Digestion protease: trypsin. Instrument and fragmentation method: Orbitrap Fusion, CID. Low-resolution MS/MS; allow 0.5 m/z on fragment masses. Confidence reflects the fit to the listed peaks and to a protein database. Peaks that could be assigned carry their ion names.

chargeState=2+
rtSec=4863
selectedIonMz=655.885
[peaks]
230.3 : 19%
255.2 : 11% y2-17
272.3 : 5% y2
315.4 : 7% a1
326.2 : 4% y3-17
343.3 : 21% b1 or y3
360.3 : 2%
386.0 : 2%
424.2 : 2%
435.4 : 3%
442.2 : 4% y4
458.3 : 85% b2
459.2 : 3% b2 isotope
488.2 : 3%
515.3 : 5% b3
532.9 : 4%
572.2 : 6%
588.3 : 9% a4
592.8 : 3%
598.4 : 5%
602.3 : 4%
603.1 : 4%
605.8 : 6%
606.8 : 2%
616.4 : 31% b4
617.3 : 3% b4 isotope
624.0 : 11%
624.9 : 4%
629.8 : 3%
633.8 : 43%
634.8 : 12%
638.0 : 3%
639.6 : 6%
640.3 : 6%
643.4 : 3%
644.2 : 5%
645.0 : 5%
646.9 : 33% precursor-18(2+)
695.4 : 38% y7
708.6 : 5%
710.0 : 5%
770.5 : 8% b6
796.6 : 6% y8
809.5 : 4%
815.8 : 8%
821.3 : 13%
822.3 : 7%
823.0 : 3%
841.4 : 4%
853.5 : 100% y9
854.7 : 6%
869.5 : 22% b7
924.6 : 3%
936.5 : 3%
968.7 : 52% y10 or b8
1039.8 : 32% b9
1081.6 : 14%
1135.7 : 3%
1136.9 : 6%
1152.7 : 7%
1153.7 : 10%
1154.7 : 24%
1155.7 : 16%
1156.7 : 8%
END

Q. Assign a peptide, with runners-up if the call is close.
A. (tmt)-LDGTPGVVAPR
Match confidence: 0.99

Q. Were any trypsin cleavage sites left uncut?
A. The peptide contains none.

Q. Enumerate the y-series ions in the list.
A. y2, y4, y7, y8 and y9.